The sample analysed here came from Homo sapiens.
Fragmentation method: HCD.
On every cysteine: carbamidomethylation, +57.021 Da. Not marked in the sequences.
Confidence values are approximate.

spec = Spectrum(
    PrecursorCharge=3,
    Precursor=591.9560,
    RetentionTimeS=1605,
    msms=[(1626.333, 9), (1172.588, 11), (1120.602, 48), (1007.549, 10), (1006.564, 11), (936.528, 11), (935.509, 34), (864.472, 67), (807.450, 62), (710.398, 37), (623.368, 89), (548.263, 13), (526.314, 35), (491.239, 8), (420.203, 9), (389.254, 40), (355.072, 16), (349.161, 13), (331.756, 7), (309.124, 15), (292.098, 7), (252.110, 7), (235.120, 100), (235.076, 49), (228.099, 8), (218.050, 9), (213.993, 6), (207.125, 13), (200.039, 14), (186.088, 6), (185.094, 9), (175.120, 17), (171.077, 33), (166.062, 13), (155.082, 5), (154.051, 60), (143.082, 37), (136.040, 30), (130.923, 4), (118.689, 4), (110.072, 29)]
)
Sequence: SM(+15.99)GQPHNAAGPSPHTLR (0.99)
Modifications: oxidation on M2 | Molecular formula: C73H116N26O24S | Error: +4.8 ppm | Protein match: Rho GTPase-activating protein 17 (ARHGAP17, Q68EM7) | Position in protein: 614-630 | Observed mass: 1772.846 Da | Order not fixed by the main ion series: S1-M2, Q4-H6, N7-A8, T15-L16
Fragment annotation: y1 +R (175.12), y3 +TL (389.25), y4 +H (526.31), y5 +P (623.37), y6 +S (710.40), y7 +P (807.45), y8 +G (864.47), y9 +A (935.51), y11 +NA (1120.60), b2 +SM(+15.99) (235.08), b3 +G (292.10), b2-64 (171.08), b3-64 (228.10), int. AA (143.08), int. GP (155.08), int. PS (185.09), int. GQ (186.09), int. PH-28 (207.13), int. PH (235.12), int. HN (252.11), int. GQPH (420.20), int. PHNAA (491.24), int. PHNAAG (548.26), immonium H (110.07)